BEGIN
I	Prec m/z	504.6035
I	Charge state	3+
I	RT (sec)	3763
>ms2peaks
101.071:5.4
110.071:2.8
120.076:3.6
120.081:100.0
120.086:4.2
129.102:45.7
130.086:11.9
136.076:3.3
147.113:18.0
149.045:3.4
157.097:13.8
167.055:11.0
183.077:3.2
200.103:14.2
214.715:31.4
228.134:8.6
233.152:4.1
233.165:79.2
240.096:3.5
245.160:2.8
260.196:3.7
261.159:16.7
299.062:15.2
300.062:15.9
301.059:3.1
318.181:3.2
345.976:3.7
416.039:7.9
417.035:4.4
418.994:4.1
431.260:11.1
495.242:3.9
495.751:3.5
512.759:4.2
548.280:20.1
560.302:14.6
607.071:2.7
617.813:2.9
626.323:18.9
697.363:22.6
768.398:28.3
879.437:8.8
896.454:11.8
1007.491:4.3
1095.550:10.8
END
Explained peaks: 147.113 = y1 +K; 260.196 = y2 +L; 431.260 = y4 +GN; 560.302 = y5 +E; 697.363 = y6 +H; 768.398 = y7 +A; 896.454 = y8 +Q; 512.759 = y9^2 +Q; 1095.550 = y10 +A; 548.280 = y10^2; 626.323 = y12^2 +GV; 261.159 = b2 +FL; 318.181 = b3 +G; 129.102 = y1-H2O; 130.086 = y1-NH3; 879.437 = y8-NH3; 1007.491 = y9-NH3; 233.165 = a2; 157.097 = int(GV); 200.103 = int(AQ); 228.134 = int(NL); 101.071 = Q immonium; 110.071 = H immonium; 120.081 = F immonium
ID: FLGVAQQAHEGNLK, probability 0.99
Modified residues: none
Chemical formula: C67H106N20O20
Matched intensity: 78%
Bond coverage: 11 of 13
Residues the ladder does not order: F1-L2, G11-N12

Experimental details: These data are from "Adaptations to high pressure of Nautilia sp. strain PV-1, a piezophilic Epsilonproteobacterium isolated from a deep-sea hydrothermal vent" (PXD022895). Sample organism: Nautilia sp. PV-1. Cells lysed in Laemmli buffer with sonication and urea, SDS-PAGE gel bands trypsin-digested, peptides desalted on a precolumn and separated on a 75 µm nano column; label-free spectral counting on Q Exactive HF with nanoelectrospray. The sample: strain: PV-1; material: cells; genome: NZ_CP026530. The peptides result from digestion with trypsin. Measured on Q Exactive HF.